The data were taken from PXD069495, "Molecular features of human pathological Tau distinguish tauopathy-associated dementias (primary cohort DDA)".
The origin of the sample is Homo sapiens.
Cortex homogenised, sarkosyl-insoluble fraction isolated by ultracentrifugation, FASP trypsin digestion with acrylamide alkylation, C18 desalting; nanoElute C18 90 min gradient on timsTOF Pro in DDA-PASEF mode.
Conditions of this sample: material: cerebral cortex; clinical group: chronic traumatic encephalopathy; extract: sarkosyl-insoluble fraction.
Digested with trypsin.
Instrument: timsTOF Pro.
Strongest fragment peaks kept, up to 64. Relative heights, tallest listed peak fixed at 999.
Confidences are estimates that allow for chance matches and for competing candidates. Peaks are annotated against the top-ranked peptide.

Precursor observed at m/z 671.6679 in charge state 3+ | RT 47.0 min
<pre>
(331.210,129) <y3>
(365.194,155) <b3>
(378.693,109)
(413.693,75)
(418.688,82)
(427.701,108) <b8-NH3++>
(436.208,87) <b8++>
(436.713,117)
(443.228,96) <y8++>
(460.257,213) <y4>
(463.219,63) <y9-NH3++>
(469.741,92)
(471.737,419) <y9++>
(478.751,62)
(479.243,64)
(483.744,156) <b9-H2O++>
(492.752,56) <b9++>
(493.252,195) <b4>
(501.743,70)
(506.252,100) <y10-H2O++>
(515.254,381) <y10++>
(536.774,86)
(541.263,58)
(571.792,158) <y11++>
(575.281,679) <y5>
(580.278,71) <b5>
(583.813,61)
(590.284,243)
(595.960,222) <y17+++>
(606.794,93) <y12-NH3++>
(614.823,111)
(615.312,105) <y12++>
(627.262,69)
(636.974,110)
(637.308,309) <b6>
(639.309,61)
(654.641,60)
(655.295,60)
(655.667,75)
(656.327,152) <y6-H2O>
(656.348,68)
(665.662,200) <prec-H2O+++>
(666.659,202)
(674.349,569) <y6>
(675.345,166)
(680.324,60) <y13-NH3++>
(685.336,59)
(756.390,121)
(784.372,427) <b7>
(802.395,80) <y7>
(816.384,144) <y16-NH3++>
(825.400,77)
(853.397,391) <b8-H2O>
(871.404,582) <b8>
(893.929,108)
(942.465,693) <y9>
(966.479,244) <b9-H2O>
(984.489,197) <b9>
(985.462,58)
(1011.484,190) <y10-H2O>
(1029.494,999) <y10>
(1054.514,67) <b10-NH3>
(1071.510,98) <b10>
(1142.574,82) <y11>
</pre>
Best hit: NLHQSGFSLSGT(-18.01)QVDEGVR (prob. 0.85)
Explained intensity: 78%; Bonds covered: 15 of 18; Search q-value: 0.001; Source protein: Dihydropyrimidinase-related protein 3 (DPYSL3, Q14195); Organism: Homo sapiens; Neutral mass: 2011.982 Da